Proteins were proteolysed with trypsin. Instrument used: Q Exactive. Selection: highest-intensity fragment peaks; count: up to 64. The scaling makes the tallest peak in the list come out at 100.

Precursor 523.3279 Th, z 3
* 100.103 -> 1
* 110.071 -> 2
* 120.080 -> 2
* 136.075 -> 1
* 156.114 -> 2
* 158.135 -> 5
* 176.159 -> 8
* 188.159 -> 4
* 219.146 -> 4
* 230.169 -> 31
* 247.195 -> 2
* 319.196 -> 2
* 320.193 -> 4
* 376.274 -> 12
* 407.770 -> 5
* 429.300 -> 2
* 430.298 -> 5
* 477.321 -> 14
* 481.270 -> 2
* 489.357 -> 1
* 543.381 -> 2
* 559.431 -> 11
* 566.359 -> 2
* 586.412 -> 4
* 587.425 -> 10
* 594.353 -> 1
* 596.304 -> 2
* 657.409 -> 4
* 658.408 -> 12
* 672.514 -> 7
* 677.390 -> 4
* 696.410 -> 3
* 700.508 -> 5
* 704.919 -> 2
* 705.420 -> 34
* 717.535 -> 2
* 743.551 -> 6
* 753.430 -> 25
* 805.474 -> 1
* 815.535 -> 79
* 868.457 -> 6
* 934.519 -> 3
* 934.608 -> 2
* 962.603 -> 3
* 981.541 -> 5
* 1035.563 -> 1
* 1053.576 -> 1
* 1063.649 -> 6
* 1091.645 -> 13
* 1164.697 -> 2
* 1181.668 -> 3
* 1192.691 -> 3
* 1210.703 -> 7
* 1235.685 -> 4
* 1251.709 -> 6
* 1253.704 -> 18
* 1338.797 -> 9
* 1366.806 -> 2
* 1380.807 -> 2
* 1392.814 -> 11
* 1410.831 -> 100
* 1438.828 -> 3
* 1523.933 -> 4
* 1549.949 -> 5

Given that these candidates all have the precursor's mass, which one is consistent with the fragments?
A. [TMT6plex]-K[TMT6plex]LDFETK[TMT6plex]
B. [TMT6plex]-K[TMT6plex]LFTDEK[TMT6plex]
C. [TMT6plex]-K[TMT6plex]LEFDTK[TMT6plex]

Option: A; peptide: [TMT6plex]-K[TMT6plex]LDFETK[TMT6plex].

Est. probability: 99%
Peak identities: 376.274 y1, 477.321 y2, 753.430 y4, 868.457 y5, 981.541 y6, 587.425 b1, 700.508 b2, 815.535 b3, 962.603 b4, 1091.645 b5, 1192.691 b6, 559.431 a1, 672.514 a2, 934.608 a4, 1063.649 a5, 1164.697 a6, 120.080 imm. F, 230.169 cleaved tag